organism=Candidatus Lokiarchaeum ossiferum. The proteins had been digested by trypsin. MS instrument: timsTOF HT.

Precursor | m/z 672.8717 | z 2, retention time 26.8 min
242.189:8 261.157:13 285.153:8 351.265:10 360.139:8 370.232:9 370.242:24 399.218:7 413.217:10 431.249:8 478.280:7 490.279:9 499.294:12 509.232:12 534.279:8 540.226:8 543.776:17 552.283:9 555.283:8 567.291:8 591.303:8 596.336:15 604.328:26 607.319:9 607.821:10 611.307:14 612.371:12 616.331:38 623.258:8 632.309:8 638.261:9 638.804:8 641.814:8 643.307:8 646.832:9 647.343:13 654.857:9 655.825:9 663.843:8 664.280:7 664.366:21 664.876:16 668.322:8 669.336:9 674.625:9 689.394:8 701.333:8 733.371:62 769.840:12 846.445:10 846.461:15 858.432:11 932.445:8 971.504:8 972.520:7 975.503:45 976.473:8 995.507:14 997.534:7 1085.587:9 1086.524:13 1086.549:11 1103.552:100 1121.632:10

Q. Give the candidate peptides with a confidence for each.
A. LKQEIETELNK
Match probability: 0.99

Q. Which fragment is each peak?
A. y2 at 261.157; y5 at 604.328; y6 at 733.371; y7 at 846.461; y8 at 975.503; y9 at 1103.552; y9^2 at 552.283; y10^2 at 616.331; b2 at 242.189; b3 at 370.242; b4 at 499.294; b5 at 612.371; b8 at 971.504; y9-NH3 at 1086.524; y9-NH3^2 at 543.776; y10-H2O^2 at 607.319; y10-NH3^2 at 607.821; b7-NH3^2 at 413.217; b9-NH3^2 at 534.279; b10-NH3^2 at 591.303; precursor-NH3^2 at 664.366; ETE internal at 360.139

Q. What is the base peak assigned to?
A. The peak at m/z 1103.552 is the ion y9, which here means the last 9 residues (QEIETELNK), charge 1+.

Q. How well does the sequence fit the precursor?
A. The computed m/z is 672.8721; the error is therefore -0.6 ppm.

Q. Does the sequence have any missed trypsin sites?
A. 1; cleavage was missed after K2.